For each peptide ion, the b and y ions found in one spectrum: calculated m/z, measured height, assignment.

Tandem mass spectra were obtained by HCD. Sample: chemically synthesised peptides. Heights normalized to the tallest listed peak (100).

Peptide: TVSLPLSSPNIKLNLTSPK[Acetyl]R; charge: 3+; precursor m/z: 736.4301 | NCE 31
Peak: 175.1190 / 3 y1
Peak: 201.1234 / 29 b2
Peak: 288.1554 / 17 b3
Peak: 442.2773 / 6 y3
Peak: 529.3093 / 6 y4
Peak: 630.3569 / 8 y5
Peak: 711.9250 / 18 y12++
Peak: 743.4410 / 4 y6
Peak: 755.4410 / 11 y13++
Peak: 798.9570 / 18 y14++
Peak: 855.4991 / 10 y15++
Peak: 857.4839 / 9 y7
Peak: 882.4931 / 3 b9
Peak: 904.0255 / 100 y16++
Peak: 960.5675 / 3 y17++
Peak: 970.5680 / 12 y8
Peak: 1004.0835 / 16 y18++
Peak: 1098.6630 / 9 y9
Peak: 1211.7471 / 2 y10
Peak: 1325.7899 / 1 y11
Peak: 1422.8428 / 7 y12
Peak: 1596.9067 / 3 y14

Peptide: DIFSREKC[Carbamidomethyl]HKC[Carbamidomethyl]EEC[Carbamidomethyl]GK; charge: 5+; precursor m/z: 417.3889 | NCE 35
Peak: 147.1128 / 66 y1
Peak: 182.5861 / 3 y3++
Peak: 204.1343 / 46 y2
Peak: 229.1183 / 16 b2
Peak: 349.8164 / 4 y8+++
Peak: 364.1649 / 52 y3
Peak: 376.1867 / 2 b3
Peak: 391.6440 / 3 y6++
Peak: 403.1599 / 7 y9+++
Peak: 455.6915 / 30 y7++
Peak: 493.2075 / 16 y4
Peak: 524.2209 / 25 y8++
Peak: 540.9062 / 9 y12+++
Peak: 569.9169 / 100 y13+++
Peak: 604.2363 / 15 y9++
Peak: 618.9396 / 19 y14+++
Peak: 622.2501 / 14 y5
Peak: 782.2808 / 21 y6
Peak: 910.3757 / 5 y7

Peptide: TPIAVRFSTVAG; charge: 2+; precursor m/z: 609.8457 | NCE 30
Peak: 147.0764 / 81 y2
Peak: 199.1077 / 68 b2
Peak: 246.1448 / 15 y3
Peak: 312.1918 / 41 b3
Peak: 383.2289 / 32 b4
Peak: 436.7531 / 27 b8++
Peak: 487.2769 / 82 b9++
Peak: 536.8111 / 42 b10++
Peak: 559.3218 / 30 y11++
Peak: 572.3297 / 24 b11++
Peak: 737.3940 / 30 y7
Peak: 785.4669 / 7 b7
Peak: 836.4625 / 51 y8
Peak: 872.4988 / 28 b8
Peak: 907.4996 / 100 y9
Peak: 973.5466 / 88 b9
Peak: 1020.5837 / 74 y10
Peak: 1072.6150 / 62 b10
Peak: 1117.6365 / 11 y11

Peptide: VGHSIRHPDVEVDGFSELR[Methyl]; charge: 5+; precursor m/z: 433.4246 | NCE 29
Peak: 157.0972 / 1 b2
Peak: 189.1346 / 17 y1
Peak: 259.6503 / 5 y4++
Peak: 294.1561 / 9 b3
Peak: 302.2187 / 53 y2
Peak: 325.6903 / 1 b6++
Peak: 333.8421 / 7 b9+++
Peak: 366.8650 / 1 b10+++
Peak: 381.1881 / 3 b4
Peak: 394.2197 / 9 b7++
Peak: 409.8792 / 9 b11+++
Peak: 431.2613 / 31 y3
Peak: 481.2443 / 4 b13+++
Peak: 494.2722 / 4 b5
Peak: 500.2596 / 52 b9++
Peak: 518.2933 / 67 y4
Peak: 549.7938 / 25 b10++
Peak: 614.3151 / 100 b11++
Peak: 650.3733 / 7 b6
Peak: 663.8493 / 14 b12++
Peak: 665.3617 / 3 y5
Peak: 721.3628 / 9 b13++
Peak: 749.8735 / 10 b14++
Peak: 787.4322 / 10 b7
Peak: 999.5119 / 1 b9

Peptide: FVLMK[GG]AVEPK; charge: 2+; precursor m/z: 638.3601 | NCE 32
Peak: 147.1128 / 6 y1
Peak: 244.1656 / 69 y2
Peak: 247.1441 / 81 b2
Peak: 360.2282 / 25 b3
Peak: 373.2082 / 13 y3
Peak: 393.2294 / 4 y6++
Peak: 458.7497 / 17 y7++
Peak: 472.2766 / 13 y4
Peak: 491.2686 / 2 b4
Peak: 515.2917 / 29 y8++
Peak: 543.3137 / 37 y5
Peak: 564.8259 / 3 y9++
Peak: 733.4066 / 5 b5
Peak: 785.4516 / 57 y6
Peak: 804.4437 / 3 b6
Peak: 903.5121 / 3 b7
Peak: 916.4921 / 65 y7
Peak: 1029.5762 / 100 y8
Peak: 1032.5547 / 6 b8
Peak: 1128.6445 / 4 y9

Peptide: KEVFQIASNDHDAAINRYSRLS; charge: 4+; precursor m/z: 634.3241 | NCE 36
Peak: 106.0499 / 19 y1
Peak: 110.0706 / 79 H immonium
Peak: 219.1339 / 8 y2
Peak: 258.1448 / 12 b2
Peak: 316.6738 / 4 b5++
Peak: 357.2133 / 15 b3
Peak: 462.2671 / 6 y4
Peak: 468.2444 / 25 y12+++
Peak: 504.2816 / 12 b4
Peak: 506.5867 / 8 y13+++
Peak: 540.3015 / 6 y9++
Peak: 544.6010 / 4 y14+++
Peak: 573.6117 / 19 y15+++
Peak: 575.8200 / 65 y10++
Peak: 597.2907 / 27 y16+++
Peak: 625.3304 / 17 y5
Peak: 632.3402 / 17 b5
Peak: 633.3335 / 52 y11++
Peak: 634.9854 / 29 y17+++
Peak: 635.3148 / 10 b11++
Peak: 701.8629 / 100 y12++
Peak: 745.4243 / 13 b6
Peak: 759.3764 / 17 y13++
Peak: 816.3979 / 19 y14++
Peak: 820.4073 / 6 b15++
Peak: 859.9139 / 58 y15++
Peak: 895.4324 / 81 y16++
Peak: 951.9745 / 42 y17++
Peak: 1016.0038 / 10 y18++
Peak: 1089.5380 / 6 y19++
Peak: 1150.6327 / 6 y10

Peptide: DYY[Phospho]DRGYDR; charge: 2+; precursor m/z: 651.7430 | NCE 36
Peak: 175.1190 / 66 y1
Peak: 279.0975 / 9 b2
Peak: 290.1459 / 7 y2
Peak: 333.6695 / 59 y5++
Peak: 391.1830 / 11 y6++
Peak: 453.2092 / 5 y3
Peak: 507.1737 / 1 b7++
Peak: 510.2307 / 31 y4
Peak: 512.6978 / 8 y7++
Peak: 522.1272 / 6 b3
Peak: 594.2295 / 100 y8++
Peak: 793.2552 / 6 b5
Peak: 850.2767 / 6 b6
Peak: 1013.3400 / 15 b7
Peak: 1024.3884 / 2 y7
Peak: 1128.3669 / 27 b8

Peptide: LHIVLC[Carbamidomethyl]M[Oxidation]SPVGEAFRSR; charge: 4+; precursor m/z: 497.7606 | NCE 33
Peak: 175.1190 / 6 y1
Peak: 251.1503 / 31 b2
Peak: 262.1510 / 2 y2
Peak: 318.6824 / 8 y5++
Peak: 340.1858 / 12 y9+++
Peak: 364.2343 / 23 b3
Peak: 368.7124 / 2 b6++
Peak: 383.2037 / 2 y6++
Peak: 411.7145 / 21 y7++
Peak: 461.2487 / 23 y8++
Peak: 463.3027 / 24 b4
Peak: 509.2465 / 3 y13+++
Peak: 509.7751 / 100 y9++
Peak: 553.2911 / 41 y10++
Peak: 576.2971 / 1 b15+++
Peak: 576.3868 / 18 b5
Peak: 605.3078 / 8 b16+++
Peak: 626.8088 / 9 y11++
Peak: 636.3576 / 3 y5
Peak: 706.8241 / 2 y12++
Peak: 736.4174 / 10 b6
Peak: 822.4217 / 5 y7
Peak: 883.4528 / 2 b7
Peak: 921.4901 / 2 y8

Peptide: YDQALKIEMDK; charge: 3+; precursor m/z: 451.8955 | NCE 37
Peak: 147.1128 / 86 y1
Peak: 262.1397 / 100 y2
Peak: 279.0975 / 24 b2
Peak: 382.2046 / 21 y6++
Peak: 393.1802 / 86 y3
Peak: 407.1561 / 18 b3
Peak: 438.7466 / 8 y7++
Peak: 474.2652 / 14 y8++
Peak: 478.1932 / 7 b4
Peak: 522.2228 / 79 y4
Peak: 538.2944 / 2 y9++
Peak: 591.2773 / 2 b5
Peak: 595.8079 / 9 y10++
Peak: 635.3069 / 98 y5
Peak: 763.4019 / 56 y6
Peak: 876.4859 / 27 y7
Peak: 947.5230 / 24 y8

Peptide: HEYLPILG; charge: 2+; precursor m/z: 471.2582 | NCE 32
Peak: 189.1234 / 30 y2
Peak: 267.1088 / 20 b2
Peak: 272.1317 / 1 b4++
Peak: 320.6581 / 4 b5++
Peak: 430.1721 / 28 b3
Peak: 543.2562 / 100 b4
Peak: 640.3090 / 17 b5
Peak: 753.3930 / 27 b6

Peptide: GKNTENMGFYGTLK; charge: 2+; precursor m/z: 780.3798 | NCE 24
Peak: 147.1128 / 36 y1
Peak: 186.1237 / 100 b2
Peak: 260.1969 / 33 y2
Peak: 300.1666 / 33 b3
Peak: 401.2143 / 12 b4
Peak: 418.2660 / 45 y4
Peak: 530.2569 / 45 b5
Peak: 581.3293 / 42 y5
Peak: 644.2998 / 12 b6
Peak: 751.8690 / 30 y13++
Peak: 775.3403 / 24 b7
Peak: 785.4192 / 94 y7
Peak: 916.4597 / 52 y8
Peak: 979.4302 / 9 b9
Peak: 1030.5027 / 100 y9
Peak: 1142.4935 / 15 b10
Peak: 1159.5452 / 55 y10
Peak: 1199.5150 / 6 b11
Peak: 1260.5929 / 67 y11
Peak: 1300.5626 / 24 b12
Peak: 1374.6359 / 85 y12
Peak: 1413.6467 / 12 b13

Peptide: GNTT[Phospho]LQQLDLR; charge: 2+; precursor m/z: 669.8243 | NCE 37
Peak: 172.0717 / 20 b2
Peak: 175.1190 / 25 y1
Peak: 273.1194 / 5 b3
Peak: 288.2030 / 100 y2
Peak: 403.2299 / 20 y3
Peak: 516.3140 / 15 y4
Peak: 644.3726 / 49 y5
Peak: 772.4312 / 68 y6
Peak: 885.5153 / 27 y7

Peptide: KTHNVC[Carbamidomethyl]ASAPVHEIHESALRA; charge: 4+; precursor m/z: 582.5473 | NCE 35
Peak: 230.1499 / 3 b2
Peak: 241.1295 / 9 b4++
Peak: 246.1561 / 6 y2
Peak: 290.6637 / 11 b5++
Peak: 359.2401 / 4 y3
Peak: 367.2088 / 7 b3
Peak: 370.6790 / 24 b6++
Peak: 388.2036 / 9 y10+++
Peak: 392.2090 / 23 y7++
Peak: 406.1976 / 24 b7++
Peak: 421.2264 / 3 y11+++
Peak: 430.2773 / 6 y4
Peak: 448.7511 / 6 y8++
Peak: 449.7136 / 19 b8++
Peak: 453.5774 / 37 y12+++
Peak: 477.2564 / 6 y13+++
Peak: 477.8981 / 3 b13+++
Peak: 481.2518 / 9 b4
Peak: 485.2322 / 11 b9++
Peak: 506.2671 / 1 y14+++
Peak: 513.2723 / 7 y9++
Peak: 517.3093 / 34 y5
Peak: 533.7585 / 3 b10++
Peak: 561.2791 / 4 b15+++
Peak: 580.3202 / 11 b5
Peak: 581.8018 / 100 y10++
Peak: 616.3124 / 3 y17+++
Peak: 631.3360 / 19 y11++
Peak: 646.3519 / 30 y6
Peak: 651.8222 / 3 b12++
Peak: 679.8624 / 100 y12++
Peak: 700.0131 / 3 y19+++
Peak: 715.3810 / 21 y13++
Peak: 740.3508 / 6 b6
Peak: 758.8970 / 23 y14++
Peak: 772.8856 / 3 b14++
Peak: 783.4108 / 37 y7
Peak: 794.4155 / 16 y15++
Peak: 811.3879 / 4 b7
Peak: 874.4308 / 7 y16++
Peak: 896.4948 / 24 y8
Peak: 969.4571 / 9 b9
Peak: 1025.5375 / 17 y9
Peak: 1162.5963 / 9 y10

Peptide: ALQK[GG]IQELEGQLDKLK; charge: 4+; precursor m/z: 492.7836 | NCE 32
Peak: 147.1128 / 39 y1
Peak: 185.1284 / 74 b2
Peak: 194.6496 / 2 y3++
Peak: 252.1630 / 2 y4++
Peak: 260.1969 / 27 y2
Peak: 278.1661 / 17 b4++
Peak: 308.7050 / 6 y5++
Peak: 313.1870 / 26 b3
Peak: 334.7081 / 4 b5++
Peak: 348.5414 / 4 y9+++
Peak: 372.7343 / 4 y6++
Peak: 388.2918 / 46 y3
Peak: 398.7374 / 3 b6++
Peak: 401.2451 / 49 y7++
Peak: 463.2587 / 3 b7++
Peak: 465.7664 / 40 y8++
Peak: 471.9364 / 2 y12+++
Peak: 503.3188 / 54 y4
Peak: 522.3084 / 49 y9++
Peak: 552.6490 / 5 y13+++
Peak: 555.3250 / 44 b4
Peak: 570.3124 / 4 b14+++
Peak: 584.3220 / 8 b9++
Peak: 586.8297 / 39 y10++
Peak: 616.4028 / 65 y5
Peak: 650.8590 / 25 y11++
Peak: 668.4090 / 13 b5
Peak: 707.4010 / 12 y12++
Peak: 744.4614 / 13 y6
Peak: 796.4676 / 2 b6
Peak: 801.4828 / 100 y7
Peak: 828.4700 / 4 y13++
Peak: 925.5101 / 2 b7
Peak: 930.5255 / 58 y8
Peak: 1043.6095 / 15 y9
Peak: 1172.6521 / 6 y10
Peak: 1300.7107 / 1 y11